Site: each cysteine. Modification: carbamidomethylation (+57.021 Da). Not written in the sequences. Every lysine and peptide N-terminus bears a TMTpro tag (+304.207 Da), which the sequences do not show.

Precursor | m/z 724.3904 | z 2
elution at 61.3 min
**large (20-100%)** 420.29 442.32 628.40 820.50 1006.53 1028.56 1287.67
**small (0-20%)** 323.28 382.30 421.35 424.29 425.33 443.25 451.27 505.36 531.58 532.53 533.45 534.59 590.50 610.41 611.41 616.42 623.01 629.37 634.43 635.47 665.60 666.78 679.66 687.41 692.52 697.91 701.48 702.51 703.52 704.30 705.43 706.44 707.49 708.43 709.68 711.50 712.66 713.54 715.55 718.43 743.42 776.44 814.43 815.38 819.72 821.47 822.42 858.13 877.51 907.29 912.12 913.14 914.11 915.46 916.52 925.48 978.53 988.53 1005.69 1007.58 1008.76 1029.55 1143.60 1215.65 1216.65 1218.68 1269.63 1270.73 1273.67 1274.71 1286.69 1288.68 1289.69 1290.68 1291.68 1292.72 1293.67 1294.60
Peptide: DITADGEPLGR [99%]
Mods: only the fixed ones | Molecular formula: C55[13C]7H103N15[15N]2O22 | Calculated monoisotopic mass: 1446.7639 Da | Explained intensity: 72% | Bonds covered: 9 of 10 | Peptide ends: one end was not made by the enzyme | Order taken from the database: P8-L9
Interpreted peaks:
- y6, 628.40
- b5, 820.50
- b7, 1006.53
- y4, 442.32
- y10, 1028.56
- b1, 420.29
- y6 isotope, 629.37
- p-H2O++, 715.55
- b5 isotope, 821.47
- b2, 533.45
- y9, 915.46
- b7 isotope, 1007.58
- y10 isotope, 1029.55
- b3, 634.43
- b4, 705.43
- y4-NH3, 425.33
- y8, 814.43
- y4 isotope, 443.25
- b6, 877.51
- y7, 743.42
- a7, 978.53
- b4 isotope, 706.44
- b9, 1216.65
- b10, 1273.67
- y4-H2O, 424.29
- y9 isotope, 916.52
- b10 isotope, 1274.71
- b3 isotope, 635.47
- b2 isotope, 534.59
- y8 isotope, 815.38
- b1 isotope, 421.35

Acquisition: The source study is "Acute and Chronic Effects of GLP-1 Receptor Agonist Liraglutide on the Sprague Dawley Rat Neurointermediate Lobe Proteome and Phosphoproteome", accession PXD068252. Biological source: Rattus norvegicus. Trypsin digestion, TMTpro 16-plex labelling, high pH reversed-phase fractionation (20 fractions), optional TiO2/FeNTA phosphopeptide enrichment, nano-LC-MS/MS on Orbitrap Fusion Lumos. Experimental condition: material: neurointermediate lobe of pituitary; strain: Sprague Dawley; fraction: 10. Digested with trypsin. Instrument: Orbitrap Fusion Lumos; fragmentation: CID. Fragments were measured at unit resolution, so match them within 0.5 m/z.